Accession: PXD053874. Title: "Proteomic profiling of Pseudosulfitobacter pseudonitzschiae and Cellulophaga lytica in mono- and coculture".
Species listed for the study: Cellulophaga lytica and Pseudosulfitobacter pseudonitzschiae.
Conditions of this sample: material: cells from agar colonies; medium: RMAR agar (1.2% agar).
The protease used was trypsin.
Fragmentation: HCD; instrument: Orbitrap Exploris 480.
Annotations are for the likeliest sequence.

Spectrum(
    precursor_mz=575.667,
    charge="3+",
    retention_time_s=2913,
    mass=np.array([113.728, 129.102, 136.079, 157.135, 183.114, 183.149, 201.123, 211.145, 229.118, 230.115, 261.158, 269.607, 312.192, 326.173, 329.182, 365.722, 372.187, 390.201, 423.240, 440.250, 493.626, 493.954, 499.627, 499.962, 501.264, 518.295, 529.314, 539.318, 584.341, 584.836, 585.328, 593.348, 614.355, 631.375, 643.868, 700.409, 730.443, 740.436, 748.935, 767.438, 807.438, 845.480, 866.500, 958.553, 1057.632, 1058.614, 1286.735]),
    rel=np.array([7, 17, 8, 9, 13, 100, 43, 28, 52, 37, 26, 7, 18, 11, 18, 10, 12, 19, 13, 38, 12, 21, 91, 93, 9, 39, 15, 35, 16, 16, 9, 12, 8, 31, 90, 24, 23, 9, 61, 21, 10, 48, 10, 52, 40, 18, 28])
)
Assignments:
ion	m/z
y2	261.16
y3	390.20
y4	518.30
y5	631.38
y6	730.44
y6++	365.72
y7	845.48
y7++	423.24
y8	958.55
y9	1057.63
y9++	529.31
y10++	593.35
y11	1286.74
y11++	643.87
y12++	700.41
y13++	748.94
y13+++	499.63
b2	229.12
b3	326.17
b7	767.44
y1-H2O	129.10
y3-H2O	372.19
y4-NH3	501.26
y5-NH3	614.36
y10-H2O++	584.34
y10-NH3++	584.84
y13-NH3++	740.44
a2	201.12
int. PI-CO	183.15
int. PI	211.15
int. TQ	230.12
int. PIT	312.19
int. TQV	329.18
int. PITQ	440.25
int. PITQV	539.32
y13+++ M+1	499.96
Sequence: IDPITQVLDVIKENK 99%
Modifications: none
Backbone bonds with an ion: 12 of 14
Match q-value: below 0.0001
Protein: Pyruvate dehydrogenase E1 component subunit alpha (pdhA, F0REB7)
Residues: 265-279
Protein's organism: Cellulophaga lytica
Precursor neutral mass: 1723.979 Da